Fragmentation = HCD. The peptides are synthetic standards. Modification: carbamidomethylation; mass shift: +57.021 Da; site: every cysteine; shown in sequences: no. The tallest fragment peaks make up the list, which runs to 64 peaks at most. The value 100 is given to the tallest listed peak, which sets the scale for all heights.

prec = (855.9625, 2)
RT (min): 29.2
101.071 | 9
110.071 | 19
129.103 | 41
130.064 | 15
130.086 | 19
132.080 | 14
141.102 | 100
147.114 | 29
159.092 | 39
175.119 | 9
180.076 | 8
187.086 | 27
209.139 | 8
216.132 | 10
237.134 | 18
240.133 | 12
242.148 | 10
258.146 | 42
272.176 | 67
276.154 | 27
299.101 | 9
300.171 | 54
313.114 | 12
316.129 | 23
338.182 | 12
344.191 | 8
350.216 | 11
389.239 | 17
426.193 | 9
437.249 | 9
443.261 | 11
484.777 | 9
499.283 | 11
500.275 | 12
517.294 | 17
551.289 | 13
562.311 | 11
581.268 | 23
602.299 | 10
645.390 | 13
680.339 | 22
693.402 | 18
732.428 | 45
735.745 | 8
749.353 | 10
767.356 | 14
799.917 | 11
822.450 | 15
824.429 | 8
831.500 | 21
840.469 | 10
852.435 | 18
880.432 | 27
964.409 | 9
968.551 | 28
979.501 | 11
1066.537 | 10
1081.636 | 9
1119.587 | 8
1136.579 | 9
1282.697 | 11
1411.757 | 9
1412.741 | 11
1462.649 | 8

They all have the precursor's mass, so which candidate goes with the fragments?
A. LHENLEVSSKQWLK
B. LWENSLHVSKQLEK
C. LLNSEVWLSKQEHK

Choice B (LWENSLHVSKQLEK). Tally of matched b and y ions: 1 for A, 16 for B and 1 for C.

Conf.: 99%
Annotated peaks: {"y1": 147.11, "y2": 276.15, "y3": 389.24, "y4": 517.29, "y5": 645.39, "y6": 732.43, "y7": 831.50, "y8": 968.55, "y8^2": 484.78, "y9": 1081.64, "y11": 1282.70, "y12": 1411.76, "b2": 300.17, "b7": 880.43, "b8": 979.50, "b9": 1066.54, "y1-H2O": 129.10, "y1-NH3": 130.09, "y2-H2O": 258.15, "y4-H2O": 499.28, "y4-NH3": 500.28, "a2": 272.18, "a7": 852.44, "internal-HV-CO": 209.14, "internal-HV": 237.13, "internal-QL": 242.15, "internal-WE": 316.13, "internal-SLH": 338.18, "internal-SKQ": 344.19, "internal-LHV": 350.22, "internal-SLHV": 437.25, "internal-VSKQ": 443.26, "Imm-Q": 101.07, "Imm-H": 110.07, "Imm-W": 159.09}